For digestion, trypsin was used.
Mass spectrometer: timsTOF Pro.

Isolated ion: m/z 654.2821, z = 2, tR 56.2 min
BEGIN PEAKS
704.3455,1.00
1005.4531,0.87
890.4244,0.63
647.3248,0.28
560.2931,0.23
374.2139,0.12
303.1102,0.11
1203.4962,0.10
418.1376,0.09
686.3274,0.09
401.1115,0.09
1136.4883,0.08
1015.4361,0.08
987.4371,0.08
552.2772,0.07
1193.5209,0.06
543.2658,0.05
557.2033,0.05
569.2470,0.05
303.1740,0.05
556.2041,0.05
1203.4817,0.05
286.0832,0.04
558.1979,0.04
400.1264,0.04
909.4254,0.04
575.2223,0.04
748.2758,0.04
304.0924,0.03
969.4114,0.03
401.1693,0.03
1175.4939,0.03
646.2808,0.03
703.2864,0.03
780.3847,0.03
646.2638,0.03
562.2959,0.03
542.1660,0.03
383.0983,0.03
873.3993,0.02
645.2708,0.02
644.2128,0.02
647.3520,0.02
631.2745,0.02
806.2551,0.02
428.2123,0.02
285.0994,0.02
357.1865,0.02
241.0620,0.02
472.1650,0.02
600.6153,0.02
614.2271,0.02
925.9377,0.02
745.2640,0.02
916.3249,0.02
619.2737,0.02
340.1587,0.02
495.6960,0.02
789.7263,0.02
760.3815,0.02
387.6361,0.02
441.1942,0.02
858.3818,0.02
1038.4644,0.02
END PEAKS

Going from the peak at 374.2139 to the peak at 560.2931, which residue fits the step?
Here the gap is 186.0792, a match for tryptophan (W) with its residue mass of 186.0793.

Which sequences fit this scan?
{"NGMDWGSWAQR": "99%"}

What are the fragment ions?
303.1740 y2, 374.2139 y3, 560.2931 y4, 647.3248 y5, 704.3455 y6, 890.4244 y7, 1005.4531 y8, 1136.4883 y9, 1193.5209 y10, 303.1102 b3, 418.1376 b4, 748.2758 b7, 357.1865 y3-NH3, 543.2658 y4-NH3, 873.3993 y7-NH3, 987.4371 y8-H2O, 1175.4939 y10-H2O, 285.0994 b3-H2O, 286.0832 b3-NH3, 400.1264 b4-H2O, 401.1115 b4-NH3, 644.2128 b6-NH3, 645.2708 prec-H2O²⁺

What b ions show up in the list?
b3, b4 and b7.